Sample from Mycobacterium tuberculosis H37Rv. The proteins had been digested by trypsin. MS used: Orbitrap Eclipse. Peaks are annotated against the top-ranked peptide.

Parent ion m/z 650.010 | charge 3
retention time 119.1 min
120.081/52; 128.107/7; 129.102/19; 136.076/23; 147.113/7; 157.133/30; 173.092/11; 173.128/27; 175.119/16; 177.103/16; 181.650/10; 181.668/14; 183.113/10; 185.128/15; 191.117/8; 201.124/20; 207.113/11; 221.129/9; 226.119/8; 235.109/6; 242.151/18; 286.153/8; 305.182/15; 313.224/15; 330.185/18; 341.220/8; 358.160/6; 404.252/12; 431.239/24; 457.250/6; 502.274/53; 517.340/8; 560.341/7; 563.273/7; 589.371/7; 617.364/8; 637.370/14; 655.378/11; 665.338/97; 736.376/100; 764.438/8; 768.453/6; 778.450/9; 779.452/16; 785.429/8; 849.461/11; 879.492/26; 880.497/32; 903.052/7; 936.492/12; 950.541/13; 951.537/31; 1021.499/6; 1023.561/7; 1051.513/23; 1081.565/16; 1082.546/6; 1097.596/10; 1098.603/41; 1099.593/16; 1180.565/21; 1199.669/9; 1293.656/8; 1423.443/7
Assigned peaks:
175.119: y(1) +R
431.239: y(3) +QQ
502.274: y(4) +A
665.338: y(5) +Y
736.376: y(6) +A
849.461: y(7) +L
936.492: y(8) +S
1051.513: y(9) +D
1180.565: y(10) +E
1293.656: y(11) +L
185.128: b(2) +AL
242.151: b(3) +G
341.220: b(4) +V
655.378: b(8)
768.453: b(9) +L
286.153: y(2)-NH3
637.370: b(8)-H2O
879.492: b(10)-H2O
1081.565: b(12)-H2O
157.133: a(2)
313.224: a(4)
173.092: AT internal
173.128: SL-CO internal
183.113: SL-H2O internal
201.124: SL internal
207.113: AY-CO internal
235.109: AY internal
358.160: LED internal
136.076: Imm-Y
Ranking:
1. ALGVATAALEDSLAYAQQR, 99%
Matched intensity: 58%; Cleavages seen: 13 of 18; Precursor neutral mass: 1947.008 Da; Stretches of unproven order: A1-L2, A5-A8